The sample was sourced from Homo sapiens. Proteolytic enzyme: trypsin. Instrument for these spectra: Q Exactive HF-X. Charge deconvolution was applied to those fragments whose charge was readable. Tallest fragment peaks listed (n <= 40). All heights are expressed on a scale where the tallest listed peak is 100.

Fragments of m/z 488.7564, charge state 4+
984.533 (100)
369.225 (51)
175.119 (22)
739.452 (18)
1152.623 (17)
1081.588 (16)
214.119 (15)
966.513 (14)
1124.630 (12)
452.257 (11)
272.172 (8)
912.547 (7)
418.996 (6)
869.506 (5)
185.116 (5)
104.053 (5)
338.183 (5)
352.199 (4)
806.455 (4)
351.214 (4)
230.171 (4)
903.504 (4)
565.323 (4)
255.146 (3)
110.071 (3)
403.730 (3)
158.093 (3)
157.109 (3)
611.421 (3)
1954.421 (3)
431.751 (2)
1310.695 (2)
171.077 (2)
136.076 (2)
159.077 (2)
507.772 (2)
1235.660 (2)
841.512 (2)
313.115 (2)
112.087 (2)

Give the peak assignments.
R-NH3 immonium: 112.087
y1-H2O: 157.109
y1-NH3: 158.093
TG internal: 159.077
y1: 175.119
y3++: 185.116
whole tag: 230.171
y2-NH3: 255.146
y2: 272.172
y3-H2O: 351.214
y3-NH3: 352.199
y3: 369.225
b3: 611.421
a5: 841.512
b5: 869.506
b6: 984.533
b7: 1081.588
a8: 1124.630
b8: 1152.623
b9-H2O: 1235.660
b10: 1310.695

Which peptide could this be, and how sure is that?
RPK(+229.16)EEDPATGTGDPPR, high